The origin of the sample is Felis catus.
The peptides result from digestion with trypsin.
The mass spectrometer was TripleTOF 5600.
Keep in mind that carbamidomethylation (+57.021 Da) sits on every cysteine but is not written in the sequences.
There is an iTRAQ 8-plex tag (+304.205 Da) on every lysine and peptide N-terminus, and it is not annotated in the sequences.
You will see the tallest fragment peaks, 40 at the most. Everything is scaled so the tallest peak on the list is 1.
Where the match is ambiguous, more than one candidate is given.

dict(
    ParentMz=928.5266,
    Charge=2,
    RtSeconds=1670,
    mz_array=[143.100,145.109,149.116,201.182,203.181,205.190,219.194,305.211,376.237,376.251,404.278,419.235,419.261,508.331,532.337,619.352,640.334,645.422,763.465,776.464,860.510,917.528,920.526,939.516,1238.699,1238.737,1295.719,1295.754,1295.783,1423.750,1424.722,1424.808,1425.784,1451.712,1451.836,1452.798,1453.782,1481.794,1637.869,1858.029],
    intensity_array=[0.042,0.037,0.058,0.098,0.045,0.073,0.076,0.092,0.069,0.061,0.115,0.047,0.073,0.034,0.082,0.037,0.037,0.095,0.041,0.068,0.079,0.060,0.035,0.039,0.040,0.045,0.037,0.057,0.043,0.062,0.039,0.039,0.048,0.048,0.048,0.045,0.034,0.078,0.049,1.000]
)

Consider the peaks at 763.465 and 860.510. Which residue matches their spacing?
Subtraction gives 97.045, which matches the residue mass of proline (P) (97.053).

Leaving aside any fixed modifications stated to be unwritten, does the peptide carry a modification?
The answer is no.

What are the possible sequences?
NILMYGPPGTGK
Conf.: 99%

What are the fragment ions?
{"305.211": "whole tag", "419.261": "b1", "508.331": "y2", "532.337": "b2", "645.422": "b3", "763.465": "y5", "776.464": "b4", "860.510": "y6", "917.528": "y7", "939.516": "b5"}

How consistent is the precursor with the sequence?
Taking 928.5316 as the calculated m/z, the error equals -5.4 ppm.

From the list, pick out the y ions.
y2, y5, y6 and y7.